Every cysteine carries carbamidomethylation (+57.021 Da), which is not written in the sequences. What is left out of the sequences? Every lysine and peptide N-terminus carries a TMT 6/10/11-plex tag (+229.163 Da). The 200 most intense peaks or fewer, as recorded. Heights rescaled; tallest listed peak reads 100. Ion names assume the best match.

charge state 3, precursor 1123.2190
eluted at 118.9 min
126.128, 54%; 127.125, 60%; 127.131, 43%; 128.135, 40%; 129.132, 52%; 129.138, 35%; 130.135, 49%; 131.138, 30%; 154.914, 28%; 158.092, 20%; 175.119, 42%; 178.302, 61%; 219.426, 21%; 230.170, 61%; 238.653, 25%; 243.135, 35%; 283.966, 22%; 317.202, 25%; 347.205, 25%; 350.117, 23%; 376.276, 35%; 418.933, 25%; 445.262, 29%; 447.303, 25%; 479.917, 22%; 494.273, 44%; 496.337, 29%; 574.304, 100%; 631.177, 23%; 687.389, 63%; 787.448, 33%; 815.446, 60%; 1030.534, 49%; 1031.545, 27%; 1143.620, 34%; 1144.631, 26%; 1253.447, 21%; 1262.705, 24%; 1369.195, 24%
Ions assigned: y1 at 175.12, y3 at 347.21, y4 at 494.27, b1 at 317.20, b2 at 445.26, b3 at 574.30, b4 at 687.39, b5 at 815.45, b7 at 1030.53, b8 at 1143.62, y1-NH3 at 158.09, a5 at 787.45, internal EL at 243.14, whole tag at 230.17, reporter ion at 126.13, reporter ion at 127.13, reporter ion at 127.13, reporter ion at 128.14, reporter ion at 129.13, reporter ion at 129.14, reporter ion at 130.14, reporter ion at 131.14, b7 isotope at 1031.55, b8 isotope at 1144.63
Best candidate: SQELQSQLSQCNNALENSEELLEFATR [90%]
Monoisotopic mass: 3366.6201 Da | Precursor mass error: +4.5 ppm | Intensity explained: 72% | Bonds covered: 10 of 26 | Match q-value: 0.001 | Source protein: FSD1-like protein (Fsd1l, Q8BYN5) | Position in protein: 77-103 | Taxon: Mus musculus

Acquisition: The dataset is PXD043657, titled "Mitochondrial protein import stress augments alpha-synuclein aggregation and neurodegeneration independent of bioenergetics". The sample material stems from Mus musculus. Experimental condition: material: spinal cord, Triton X-100 insoluble fraction; extract: 0.5% Triton X-100 insoluble fraction. Cleaved with trypsin. These spectra were measured on Orbitrap Fusion Lumos.